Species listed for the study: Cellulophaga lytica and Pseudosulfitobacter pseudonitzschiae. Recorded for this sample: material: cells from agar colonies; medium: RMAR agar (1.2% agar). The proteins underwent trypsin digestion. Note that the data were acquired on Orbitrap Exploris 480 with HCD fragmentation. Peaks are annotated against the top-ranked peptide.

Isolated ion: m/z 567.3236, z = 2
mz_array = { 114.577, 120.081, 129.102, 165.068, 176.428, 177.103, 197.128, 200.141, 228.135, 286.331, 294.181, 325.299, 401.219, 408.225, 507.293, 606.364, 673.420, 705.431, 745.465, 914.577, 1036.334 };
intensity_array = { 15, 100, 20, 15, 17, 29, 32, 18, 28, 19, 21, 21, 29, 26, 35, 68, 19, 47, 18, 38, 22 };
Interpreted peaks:
120.08  imm. F
129.10  y1-H2O
197.13  a2
294.18  y2
408.23  y3
507.29  y4
606.36  y5
705.43  y6
Candidate: (pyro)-QIGFVVVNFK [very strong]
Mods: cyclisation to pyroglutamate on the N-terminus
Formula: C56H84N12O13
Intensity explained: 55%
Bonds covered: 5 of 9
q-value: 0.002
Organism: Cellulophaga lytica
Residues whose order the peaks leave open: Q1-F4, F9-K10